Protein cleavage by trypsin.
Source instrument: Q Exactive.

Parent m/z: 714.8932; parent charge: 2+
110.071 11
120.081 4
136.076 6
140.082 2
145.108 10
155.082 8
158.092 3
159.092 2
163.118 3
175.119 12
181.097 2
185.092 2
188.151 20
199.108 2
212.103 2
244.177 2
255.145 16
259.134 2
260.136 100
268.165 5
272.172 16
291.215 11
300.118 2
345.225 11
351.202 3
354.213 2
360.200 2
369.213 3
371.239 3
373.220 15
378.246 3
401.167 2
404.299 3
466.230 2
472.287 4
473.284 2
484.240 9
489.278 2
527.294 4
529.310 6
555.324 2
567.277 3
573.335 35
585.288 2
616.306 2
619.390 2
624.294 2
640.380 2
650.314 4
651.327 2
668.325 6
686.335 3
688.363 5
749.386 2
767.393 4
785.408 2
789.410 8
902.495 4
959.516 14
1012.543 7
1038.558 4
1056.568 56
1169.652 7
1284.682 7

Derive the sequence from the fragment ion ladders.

Precursor record: m/z 714.8932 | charge 2+ | neutral mass 1427.772 Da.

y series, read from the C-terminus, starting from water plus a proton (19.018):
y1 175.119: +156.101 = R
y2 272.172: +97.053 = P
y3 371.239: +99.067 = V
y4 472.287: +101.048 = T
y5 573.335: +101.048 = T
y6 688.363: +115.028 = D
y7 789.410: +101.047 = T
y8 902.495: +113.085 = L/I
y9 959.516: +57.021 = G
y10 1056.568: +97.052 = P
y11 1169.652: +113.084 = L/I
The gap from the last y ion to the whole peptide (MH+) is 259.13, which corresponds to D with the terminal +144.10

Take a proton (1.007) as the start and read the b series from the N-terminus:
b1 260.136: +259.129 = D with the terminal +144.10
b2 373.220: +113.084 = L/I
b4 527.294: +154.074 = possibly G + P (order not shown)
b5 640.380: +113.086 = L/I

matched_peptide = (+144.10)-DIPGLTDTTVPR; calculated_mass = 1427.774 Da. Note that the steps do not separate L from I.

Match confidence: 99%
Peak annotations: [(145.108, "whole tag"), (155.082, "PG internal"), (158.092, "y1-NH3"), (175.119, "y1"), (255.145, "y2-NH3"), (260.136, "b1"), (268.165, "IPG internal"), (272.172, "y2"), (345.225, "a2"), (354.213, "y3-NH3"), (369.213, "PGLT internal"), (371.239, "y3"), (373.220, "b2"), (472.287, "y4"), (484.240, "PGLTD internal"), (527.294, "b4"), (555.324, "y5-H2O"), (573.335, "y5"), (585.288, "PGLTDT internal"), (640.380, "b5"), (688.363, "y6"), (789.410, "y7"), (902.495, "y8"), (959.516, "y9"), (1038.558, "y10-H2O"), (1056.568, "y10"), (1169.652, "y11")]